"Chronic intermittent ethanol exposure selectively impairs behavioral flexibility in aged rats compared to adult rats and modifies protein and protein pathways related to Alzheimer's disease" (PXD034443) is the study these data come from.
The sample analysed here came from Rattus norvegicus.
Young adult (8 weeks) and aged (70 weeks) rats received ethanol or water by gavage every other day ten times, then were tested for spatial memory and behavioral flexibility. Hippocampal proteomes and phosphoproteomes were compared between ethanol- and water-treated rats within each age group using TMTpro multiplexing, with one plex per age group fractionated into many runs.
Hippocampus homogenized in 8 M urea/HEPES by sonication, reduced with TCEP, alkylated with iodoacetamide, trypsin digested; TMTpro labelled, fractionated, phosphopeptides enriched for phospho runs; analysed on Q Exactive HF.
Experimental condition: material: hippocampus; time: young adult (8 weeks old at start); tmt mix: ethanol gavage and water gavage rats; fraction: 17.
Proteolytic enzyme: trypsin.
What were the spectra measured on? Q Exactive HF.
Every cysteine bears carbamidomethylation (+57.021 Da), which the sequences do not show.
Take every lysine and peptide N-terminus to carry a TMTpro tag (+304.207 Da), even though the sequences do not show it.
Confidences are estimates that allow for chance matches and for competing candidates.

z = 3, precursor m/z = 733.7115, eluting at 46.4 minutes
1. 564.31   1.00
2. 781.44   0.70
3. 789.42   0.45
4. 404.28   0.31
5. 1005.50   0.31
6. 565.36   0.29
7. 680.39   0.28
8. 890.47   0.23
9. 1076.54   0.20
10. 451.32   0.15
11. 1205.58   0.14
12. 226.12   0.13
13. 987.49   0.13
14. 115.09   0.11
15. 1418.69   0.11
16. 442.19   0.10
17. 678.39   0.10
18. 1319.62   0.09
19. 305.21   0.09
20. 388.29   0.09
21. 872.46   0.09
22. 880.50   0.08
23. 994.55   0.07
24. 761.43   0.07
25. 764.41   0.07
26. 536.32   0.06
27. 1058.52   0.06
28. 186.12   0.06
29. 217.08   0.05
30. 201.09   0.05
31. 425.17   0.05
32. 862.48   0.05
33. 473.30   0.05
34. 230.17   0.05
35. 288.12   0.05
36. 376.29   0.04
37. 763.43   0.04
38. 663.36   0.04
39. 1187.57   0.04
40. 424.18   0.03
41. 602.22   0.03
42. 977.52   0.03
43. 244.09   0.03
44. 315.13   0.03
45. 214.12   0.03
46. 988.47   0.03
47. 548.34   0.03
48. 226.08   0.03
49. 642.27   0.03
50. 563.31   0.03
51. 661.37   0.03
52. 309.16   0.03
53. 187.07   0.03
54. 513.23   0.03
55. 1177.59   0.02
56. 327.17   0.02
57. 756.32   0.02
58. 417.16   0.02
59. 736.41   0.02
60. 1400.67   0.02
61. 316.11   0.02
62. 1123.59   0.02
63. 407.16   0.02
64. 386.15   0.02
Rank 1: VCPQTDAENVTDNK (99%)
Mods: only the fixed ones
Formula: C79[13C]14H153N21[15N]4O33S
Matched intensity: 91%
Backbone bonds with an ion: 13 of 13
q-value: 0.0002
Fragment ions:
1. 564.31   1.00 b2
2. 781.44   0.70 y4
3. 789.42   0.45 b4
4. 404.28   0.31 b1
5. 1005.50   0.31 b6
6. 565.36   0.29 y2
7. 680.39   0.28 y3
8. 890.47   0.23 b5
9. 1076.54   0.20 b7
10. 451.32   0.15 y1
11. 1205.58   0.14 b8
12. 226.12   0.13 internal PQ
13. 987.49   0.13 b6-H2O
14. 115.09   0.11 unknown
15. 1418.69   0.11 b10
16. 442.19   0.10 internal PQTD
17. 678.39   0.10 unknown
18. 1319.62   0.09 b9
19. 305.21   0.09 cleaved tag
20. 388.29   0.09 unknown
21. 872.46   0.09 b5-H2O
22. 880.50   0.08 y5
23. 994.55   0.07 y6
24. 761.43   0.07 a4
25. 764.41   0.07 y4-NH3
26. 536.32   0.06 a2
27. 1058.52   0.06 b7-H2O
28. 186.12   0.06 internal NV-CO
29. 217.08   0.05 internal TD
30. 201.09   0.05 internal AE
31. 425.17   0.05 unknown
32. 862.48   0.05 a5
33. 473.30   0.05 unknown
34. 230.17   0.05 unknown
35. 288.12   0.05 internal TDA
36. 376.29   0.04 a1
37. 763.43   0.04 y4-H2O
38. 663.36   0.04 y3-NH3
39. 1187.57   0.04 b8-H2O
40. 424.18   0.03 unknown
41. 602.22   0.03 unknown
42. 977.52   0.03 y6-NH3
43. 244.09   0.03 internal EN
44. 315.13   0.03 internal AEN
45. 214.12   0.03 internal NV
46. 988.47   0.03 b6-NH3
47. 548.34   0.03 y2-NH3
48. 226.08   0.03 internal EN-H2O
49. 642.27   0.03 internal PQTDAE
50. 563.31   0.03 unknown
51. 661.37   0.03 b3
52. 309.16   0.03 internal PQT-H2O
53. 187.07   0.03 internal DA
54. 513.23   0.03 internal PQTDA
55. 1177.59   0.02 a8
56. 327.17   0.02 internal PQT
57. 756.32   0.02 unknown
58. 417.16   0.02 internal TDAE
59. 736.41   0.02 unknown
60. 1400.67   0.02 b10-H2O
61. 316.11   0.02 internal DAE
62. 1123.59   0.02 y7
63. 407.16   0.02 unknown
64. 386.15   0.02 internal CPQ